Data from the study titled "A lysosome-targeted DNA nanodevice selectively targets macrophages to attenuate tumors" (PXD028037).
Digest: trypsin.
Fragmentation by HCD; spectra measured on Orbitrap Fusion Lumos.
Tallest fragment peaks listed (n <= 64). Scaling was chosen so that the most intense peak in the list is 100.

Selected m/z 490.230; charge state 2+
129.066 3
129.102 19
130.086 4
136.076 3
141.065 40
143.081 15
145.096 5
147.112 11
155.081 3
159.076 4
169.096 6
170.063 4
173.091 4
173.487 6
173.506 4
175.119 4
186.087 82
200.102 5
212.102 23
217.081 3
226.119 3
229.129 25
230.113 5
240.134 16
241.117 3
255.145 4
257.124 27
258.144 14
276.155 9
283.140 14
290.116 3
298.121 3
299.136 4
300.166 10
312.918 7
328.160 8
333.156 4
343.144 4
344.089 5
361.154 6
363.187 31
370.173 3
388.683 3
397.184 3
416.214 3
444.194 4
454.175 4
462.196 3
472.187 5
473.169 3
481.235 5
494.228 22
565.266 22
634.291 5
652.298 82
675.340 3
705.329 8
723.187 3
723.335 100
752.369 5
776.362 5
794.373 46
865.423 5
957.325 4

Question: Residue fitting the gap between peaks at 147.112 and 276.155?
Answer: Observed 129.043, residue mass 129.043, matched to glutamate (E).

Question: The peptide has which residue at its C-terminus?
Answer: Lysine, written K.

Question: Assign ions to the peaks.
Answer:
mz,ion
147.112,y1+ +K
276.155,y2+ +E
363.187,y3+ +S
494.228,y4+ +M
565.266,y5+ +A
283.140,y5++
652.298,y6+ +S
723.335,y7+ +A
794.373,y8+ +A
186.087,b3+ +GGA
257.124,b4+ +A
328.160,b5+ +A
129.102,y1-H2O+
130.086,y1-NH3+
258.144,y2-H2O+
634.291,y6-H2O+
705.329,y7-H2O+
776.362,y8-H2O+
388.683,y8-H2O++
397.184,b6-H2O+
229.129,a4+
300.166,a5+
129.066,int. GA
141.065,int. AS-H2O
143.081,int. AA
159.076,int. AS
200.102,int. GAA
212.102,int. AAS-H2O
217.081,int. SE
230.113,int. AAS
290.116,int. SAM
361.154,int. ASAM

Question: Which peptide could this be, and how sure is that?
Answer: GGAAASAMSEK
Assignment confidence: firm

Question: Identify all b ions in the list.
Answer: b3, b4 and b5.